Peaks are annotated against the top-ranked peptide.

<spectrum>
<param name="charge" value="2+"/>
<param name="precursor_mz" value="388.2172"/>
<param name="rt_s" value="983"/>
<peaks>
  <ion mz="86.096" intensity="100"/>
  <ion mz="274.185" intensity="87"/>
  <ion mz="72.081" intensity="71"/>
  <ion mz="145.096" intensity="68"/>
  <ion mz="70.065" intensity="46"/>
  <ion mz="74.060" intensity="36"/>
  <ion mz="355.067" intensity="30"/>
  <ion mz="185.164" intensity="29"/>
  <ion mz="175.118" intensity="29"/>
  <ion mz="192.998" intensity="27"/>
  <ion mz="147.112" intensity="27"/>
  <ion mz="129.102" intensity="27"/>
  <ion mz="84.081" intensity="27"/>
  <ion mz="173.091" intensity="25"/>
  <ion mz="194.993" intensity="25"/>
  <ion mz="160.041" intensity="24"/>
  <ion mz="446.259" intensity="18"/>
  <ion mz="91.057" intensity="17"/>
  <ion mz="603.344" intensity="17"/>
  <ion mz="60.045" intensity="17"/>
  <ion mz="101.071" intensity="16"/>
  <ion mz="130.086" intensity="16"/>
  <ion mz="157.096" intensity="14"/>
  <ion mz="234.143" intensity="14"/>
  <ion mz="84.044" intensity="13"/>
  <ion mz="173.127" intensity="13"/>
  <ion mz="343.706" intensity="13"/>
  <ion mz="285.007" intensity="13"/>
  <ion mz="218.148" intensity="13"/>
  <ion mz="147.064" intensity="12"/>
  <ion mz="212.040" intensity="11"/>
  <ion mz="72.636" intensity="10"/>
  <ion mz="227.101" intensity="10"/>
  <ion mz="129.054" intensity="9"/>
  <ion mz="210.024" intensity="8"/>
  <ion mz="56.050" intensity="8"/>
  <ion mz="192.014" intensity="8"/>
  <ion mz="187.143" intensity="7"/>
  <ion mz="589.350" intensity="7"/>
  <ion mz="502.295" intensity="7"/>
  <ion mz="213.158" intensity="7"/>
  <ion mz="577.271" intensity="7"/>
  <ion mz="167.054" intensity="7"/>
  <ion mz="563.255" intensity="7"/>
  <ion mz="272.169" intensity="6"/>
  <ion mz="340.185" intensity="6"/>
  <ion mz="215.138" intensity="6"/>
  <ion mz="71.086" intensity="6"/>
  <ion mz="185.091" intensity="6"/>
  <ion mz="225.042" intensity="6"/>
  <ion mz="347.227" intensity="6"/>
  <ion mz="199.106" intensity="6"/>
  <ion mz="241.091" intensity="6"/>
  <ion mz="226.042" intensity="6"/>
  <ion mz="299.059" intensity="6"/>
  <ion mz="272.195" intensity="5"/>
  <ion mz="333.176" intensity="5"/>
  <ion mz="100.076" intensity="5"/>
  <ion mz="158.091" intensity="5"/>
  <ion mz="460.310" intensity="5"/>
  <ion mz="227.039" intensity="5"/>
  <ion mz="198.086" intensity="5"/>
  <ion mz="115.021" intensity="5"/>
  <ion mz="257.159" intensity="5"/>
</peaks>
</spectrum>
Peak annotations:
175.12 y1 +R
274.19 y2 +V
502.30 y4 +LD
603.34 y5 +T
173.09 b2 +TA
158.09 y1-NH3
257.16 y2-NH3
74.06 a1
145.10 a2
187.14 internal TL-CO
215.14 internal TL
72.08 imm(V)
86.10 imm(L/I)
Candidate: TATLDVR
Chance of being right: 90%
Modifications: none; Chemical formula: C32H58N10O12; Precursor mass error: -4.8 ppm; Cleavages seen: 4 of 6; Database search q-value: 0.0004; Protein match: Uncharacterized protein (NITMOv2_2395, A0A0K2GCX7); Position in protein: 65-71; Residues whose order the peaks leave open: T1-A2, L4-D5

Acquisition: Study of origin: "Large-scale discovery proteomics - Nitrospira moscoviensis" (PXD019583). This one is from Nitrospira moscoviensis. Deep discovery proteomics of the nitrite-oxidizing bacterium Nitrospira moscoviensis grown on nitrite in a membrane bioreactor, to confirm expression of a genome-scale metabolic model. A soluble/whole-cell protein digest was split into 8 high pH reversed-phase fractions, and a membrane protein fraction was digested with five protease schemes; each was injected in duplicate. Proteolysis was carried out with trypsin. Run on Q Exactive.